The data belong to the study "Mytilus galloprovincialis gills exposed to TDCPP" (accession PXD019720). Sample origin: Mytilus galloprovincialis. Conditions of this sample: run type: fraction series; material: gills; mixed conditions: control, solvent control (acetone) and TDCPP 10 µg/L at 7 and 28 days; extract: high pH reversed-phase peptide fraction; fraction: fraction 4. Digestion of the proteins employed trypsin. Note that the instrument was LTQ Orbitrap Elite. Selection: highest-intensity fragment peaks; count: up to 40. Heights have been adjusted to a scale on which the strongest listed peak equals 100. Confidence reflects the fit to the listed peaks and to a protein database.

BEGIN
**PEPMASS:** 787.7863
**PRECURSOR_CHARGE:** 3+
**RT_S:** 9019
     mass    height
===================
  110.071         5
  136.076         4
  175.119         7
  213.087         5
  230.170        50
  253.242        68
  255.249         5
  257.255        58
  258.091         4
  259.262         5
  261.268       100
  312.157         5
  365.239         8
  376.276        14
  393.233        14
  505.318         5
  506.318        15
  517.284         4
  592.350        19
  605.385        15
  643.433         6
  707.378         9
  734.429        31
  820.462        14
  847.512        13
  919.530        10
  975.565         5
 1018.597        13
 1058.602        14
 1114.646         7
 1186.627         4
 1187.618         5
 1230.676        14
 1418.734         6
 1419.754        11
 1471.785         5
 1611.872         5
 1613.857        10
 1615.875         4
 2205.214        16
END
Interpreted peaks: 376.28 = y1, 505.32 = y2, 592.35 = y3, 707.38 = y4, 820.46 = y5, 919.53 = y6, 1018.60 = y7, 1230.68 = y9, 393.23 = b1, 506.32 = b2, 605.39 = b3, 734.43 = b4, 847.51 = b5, 975.57 = b6, 1114.65 = b7-NH3, 365.24 = a1, 312.16 = int(PDV), 136.08 = imm Y, 230.17 = intact tag
Best candidate: [TMT6plex]-YLVEIQRPDVVLDSEK[TMT6plex] (near certain, 99%)
Molecular formula: C101[13C]8H179N23[15N]2O32
Precursor mass error: +0.6 ppm
Share of listed intensity explained: 43%
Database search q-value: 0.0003
Observed mass: 2360.337 Da
Order taken from the database: P8-D9